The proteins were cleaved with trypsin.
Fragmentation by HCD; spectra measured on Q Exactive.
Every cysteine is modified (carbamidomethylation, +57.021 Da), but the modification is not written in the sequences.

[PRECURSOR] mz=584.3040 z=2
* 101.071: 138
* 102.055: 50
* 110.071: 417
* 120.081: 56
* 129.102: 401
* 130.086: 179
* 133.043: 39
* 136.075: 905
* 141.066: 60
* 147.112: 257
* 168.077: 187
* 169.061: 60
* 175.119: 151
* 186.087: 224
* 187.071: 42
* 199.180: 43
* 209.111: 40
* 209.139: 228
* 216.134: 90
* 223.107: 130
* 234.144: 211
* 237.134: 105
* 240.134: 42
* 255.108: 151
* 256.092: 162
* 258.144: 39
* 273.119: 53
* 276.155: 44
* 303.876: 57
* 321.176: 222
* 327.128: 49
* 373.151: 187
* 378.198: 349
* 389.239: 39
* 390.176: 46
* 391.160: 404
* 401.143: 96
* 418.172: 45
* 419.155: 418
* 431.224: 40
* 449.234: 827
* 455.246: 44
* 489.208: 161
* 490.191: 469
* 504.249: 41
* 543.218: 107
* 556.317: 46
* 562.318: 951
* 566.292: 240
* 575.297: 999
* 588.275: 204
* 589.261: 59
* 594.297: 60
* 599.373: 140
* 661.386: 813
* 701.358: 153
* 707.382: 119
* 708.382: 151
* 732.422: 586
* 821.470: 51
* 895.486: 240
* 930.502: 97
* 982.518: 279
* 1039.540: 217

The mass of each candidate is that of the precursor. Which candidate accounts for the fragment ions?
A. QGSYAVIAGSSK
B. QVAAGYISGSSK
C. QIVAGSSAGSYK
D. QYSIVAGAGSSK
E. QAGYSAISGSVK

The answer is A.

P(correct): 99%
Interpreted peaks: 575.297 [parent-H2O 2+]; 562.318 [y6]; 136.075 [imm Y]; 449.234 [y5]; 661.386 [y7]; 732.422 [y8]; 490.191 [b5-NH3]; 419.155 [b4-NH3]; 129.102 [y1-H2O]; 378.198 [y4]; 982.518 [y10]; 147.112 [y1]; 895.486 [y9]; 186.087 [b2]; 321.176 [y3]; 1039.540 [y11]; 234.144 [y2]; 588.275 [b6-H2O]; 168.077 [b2-H2O]; 130.086 [y1-NH3]; 256.092 [b3-NH3]; 489.208 [b5-H2O]; 701.358 [b7-H2O]; 255.108 [b3-H2O]; 101.071 [a1]; 216.134 [y2-H2O]; 169.061 [b2-NH3]; 589.261 [b6-NH3]; 273.119 [b3]; 418.172 [b4-H2O]; 431.224 [y5-H2O]